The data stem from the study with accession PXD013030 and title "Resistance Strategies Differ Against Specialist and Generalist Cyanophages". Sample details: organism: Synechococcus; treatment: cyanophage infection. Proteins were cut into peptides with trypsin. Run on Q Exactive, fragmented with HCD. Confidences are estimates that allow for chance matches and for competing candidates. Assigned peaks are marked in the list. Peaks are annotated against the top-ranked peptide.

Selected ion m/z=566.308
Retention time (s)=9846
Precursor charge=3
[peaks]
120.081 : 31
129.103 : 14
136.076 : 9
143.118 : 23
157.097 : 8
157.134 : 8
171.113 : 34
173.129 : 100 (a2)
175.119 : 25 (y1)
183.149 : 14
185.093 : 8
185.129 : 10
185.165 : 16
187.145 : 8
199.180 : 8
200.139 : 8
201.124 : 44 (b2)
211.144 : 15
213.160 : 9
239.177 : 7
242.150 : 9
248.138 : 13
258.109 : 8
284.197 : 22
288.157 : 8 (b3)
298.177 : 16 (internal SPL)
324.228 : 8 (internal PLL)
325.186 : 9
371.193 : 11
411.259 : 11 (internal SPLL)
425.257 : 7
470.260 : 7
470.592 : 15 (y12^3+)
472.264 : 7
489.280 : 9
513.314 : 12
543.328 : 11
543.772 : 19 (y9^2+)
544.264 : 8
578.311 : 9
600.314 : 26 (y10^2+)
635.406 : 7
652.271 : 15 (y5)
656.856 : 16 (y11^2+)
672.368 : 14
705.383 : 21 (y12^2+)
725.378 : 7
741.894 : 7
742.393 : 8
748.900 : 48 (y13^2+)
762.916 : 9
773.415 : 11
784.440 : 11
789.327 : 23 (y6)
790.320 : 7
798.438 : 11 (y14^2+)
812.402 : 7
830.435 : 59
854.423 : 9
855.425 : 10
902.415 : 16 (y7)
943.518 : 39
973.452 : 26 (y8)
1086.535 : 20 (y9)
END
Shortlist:
1) TVSPLLLALHSC(+57.02)TER (0.99)
PTMs: carbamidomethylation on C12 | Elemental formula: C73H125N21O23S | Calculated mass: 1695.8978 Da | Intensity explained: 45% | Bond coverage: 11 of 14 | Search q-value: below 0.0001 | Order not shown by the fragments: S11-E14